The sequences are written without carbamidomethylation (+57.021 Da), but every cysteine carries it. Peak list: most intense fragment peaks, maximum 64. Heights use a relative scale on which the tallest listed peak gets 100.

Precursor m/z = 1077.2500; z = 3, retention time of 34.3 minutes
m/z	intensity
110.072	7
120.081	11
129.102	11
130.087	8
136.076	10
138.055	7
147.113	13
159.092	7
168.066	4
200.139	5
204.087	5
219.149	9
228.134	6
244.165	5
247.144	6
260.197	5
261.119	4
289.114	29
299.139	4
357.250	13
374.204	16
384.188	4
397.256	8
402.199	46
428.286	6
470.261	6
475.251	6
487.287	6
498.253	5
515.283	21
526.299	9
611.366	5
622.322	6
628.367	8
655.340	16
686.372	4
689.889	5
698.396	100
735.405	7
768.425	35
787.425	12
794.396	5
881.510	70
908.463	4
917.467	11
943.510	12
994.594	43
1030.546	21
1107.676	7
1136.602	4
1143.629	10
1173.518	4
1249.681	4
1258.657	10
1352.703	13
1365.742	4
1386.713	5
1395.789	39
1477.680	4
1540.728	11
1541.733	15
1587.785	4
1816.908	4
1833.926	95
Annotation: y18 1833.926 | y10 1030.546 | y3 357.250 | y1 147.113 | y7 787.425 | y9 943.510 | y1-H2O 129.102 | F immonium 120.081 | y18++ 917.467 | y12 1258.657 | y11 1143.629 | y1-NH3 130.087 | y4 428.286 | y2 260.197 | y14 1386.713 | y16++ 794.396 | y16 1587.785 | y18-H2O++ 908.463 | y18-NH3 1816.908 | y6 686.372
Peptide call: (+43.01)-DLKSVLGQLGITKVFSNGADLSGVTEEAPLK (long shot, 30%); DLK(+43.01)SVLGQLGITKVFSNGADLSGVTEEAPLK (long shot, 30%); DLKSVLGQLGITK(+43.01)VFSNGADLSGVTEEAPLK (long shot, 25%)
The site of the modification is ambiguous.
Protein match: Alpha-1-antitrypsin (SERPINA1, P01009); Protein's organism: Homo sapiens

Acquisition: Taxonomy: Homo sapiens. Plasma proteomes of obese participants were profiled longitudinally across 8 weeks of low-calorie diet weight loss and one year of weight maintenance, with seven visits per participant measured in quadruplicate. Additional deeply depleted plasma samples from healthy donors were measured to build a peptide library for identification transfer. Sample conditions: material: blood plasma; clinical group: obesity; extract: undepleted plasma digest. Peptides were fragmented with HCD.